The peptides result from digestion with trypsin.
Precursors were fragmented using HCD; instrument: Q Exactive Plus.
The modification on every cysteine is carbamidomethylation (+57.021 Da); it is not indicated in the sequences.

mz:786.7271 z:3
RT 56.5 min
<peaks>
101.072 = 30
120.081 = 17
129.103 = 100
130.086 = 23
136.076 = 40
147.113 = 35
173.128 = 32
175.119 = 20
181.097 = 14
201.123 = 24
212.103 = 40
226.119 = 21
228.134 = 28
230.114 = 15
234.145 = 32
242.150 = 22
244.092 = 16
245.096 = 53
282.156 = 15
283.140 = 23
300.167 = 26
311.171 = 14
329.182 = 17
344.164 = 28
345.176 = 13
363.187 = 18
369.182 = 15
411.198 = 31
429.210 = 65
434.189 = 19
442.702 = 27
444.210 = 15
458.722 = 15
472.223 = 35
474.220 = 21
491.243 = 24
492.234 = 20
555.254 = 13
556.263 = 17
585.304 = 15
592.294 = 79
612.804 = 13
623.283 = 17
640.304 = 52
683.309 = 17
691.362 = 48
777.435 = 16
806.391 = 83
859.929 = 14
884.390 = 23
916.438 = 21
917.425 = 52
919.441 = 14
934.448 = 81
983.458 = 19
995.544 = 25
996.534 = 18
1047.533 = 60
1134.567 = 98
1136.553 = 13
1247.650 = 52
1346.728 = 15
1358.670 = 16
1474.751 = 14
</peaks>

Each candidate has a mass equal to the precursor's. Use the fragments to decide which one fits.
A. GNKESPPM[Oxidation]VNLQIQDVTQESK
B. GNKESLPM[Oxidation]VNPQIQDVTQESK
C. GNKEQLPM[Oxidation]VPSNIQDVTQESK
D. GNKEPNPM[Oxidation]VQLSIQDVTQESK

D
Matched b and y ions by option: 11 for A, 11 for B, 11 for C and 22 for D.

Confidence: high
Assignments: 129.103 is y1-H2O, 1134.567 is y10, 806.391 is y7, 934.448 is y8, 592.294 is y5, 429.210 is b4, 1047.533 is y9, 245.096 is PM[Oxidation] internal, 1247.650 is y11, 917.425 is y8-NH3, 640.304 is b6, 691.362 is y6, 212.103 is PN internal, 472.223 is PM[Oxidation]VQ internal, 147.113 is y1, 173.128 is LS-CO internal, 234.145 is y2, 411.198 is b4-H2O, 101.072 is imm. Q, 228.134 is VQ internal, 344.164 is PM[Oxidation]V internal, 442.702 is b8²⁺, 300.167 is b3, 201.123 is LS internal, 491.243 is y4, 884.390 is b8, 130.086 is y1-NH3, 283.140 is b3-NH3, 242.150 is QL internal, 474.220 is y4-NH3, 916.438 is y8-H2O, 492.234 is b9²⁺, 983.458 is b9, 434.189 is b8-NH3²⁺, 363.187 is y3, 556.263 is b10²⁺, 329.182 is QLS internal, 623.283 is b6-NH3, 244.092 is QD internal, 1358.670 is y12-NH3, 585.304 is PM[Oxidation]VQL internal, 282.156 is b3-H2O, 458.722 is y8-H2O²⁺, 230.114 is TQ internal, 369.182 is b7²⁺, 444.210 is SIQD internal, 859.929 is y15²⁺, 311.171 is QLS-H2O internal, 345.176 is y3-H2O, 612.804 is b11²⁺